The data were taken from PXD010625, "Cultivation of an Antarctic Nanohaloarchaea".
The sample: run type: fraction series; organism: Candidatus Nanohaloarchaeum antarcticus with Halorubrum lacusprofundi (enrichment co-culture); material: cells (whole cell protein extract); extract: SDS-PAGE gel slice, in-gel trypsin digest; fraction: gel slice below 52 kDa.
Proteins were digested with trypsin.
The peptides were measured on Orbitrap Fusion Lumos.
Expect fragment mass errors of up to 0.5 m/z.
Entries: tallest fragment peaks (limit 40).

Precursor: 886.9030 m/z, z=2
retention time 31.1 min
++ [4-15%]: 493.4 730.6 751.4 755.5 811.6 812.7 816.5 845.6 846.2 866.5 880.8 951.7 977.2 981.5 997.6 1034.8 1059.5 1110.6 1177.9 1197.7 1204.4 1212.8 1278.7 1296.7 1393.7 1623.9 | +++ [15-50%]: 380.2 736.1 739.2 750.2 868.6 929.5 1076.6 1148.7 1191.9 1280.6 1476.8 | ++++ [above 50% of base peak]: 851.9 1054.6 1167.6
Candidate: SYELVGEENGEEVYR (tentative)
Observed mass: 1771.791 Da
Ions assigned:
m/z 866.5: y7
m/z 1280.6: y11
m/z 1393.7: y12 +L
m/z 380.2: b3 +SYE
m/z 493.4: b4 +L
m/z 977.2: y8-H2O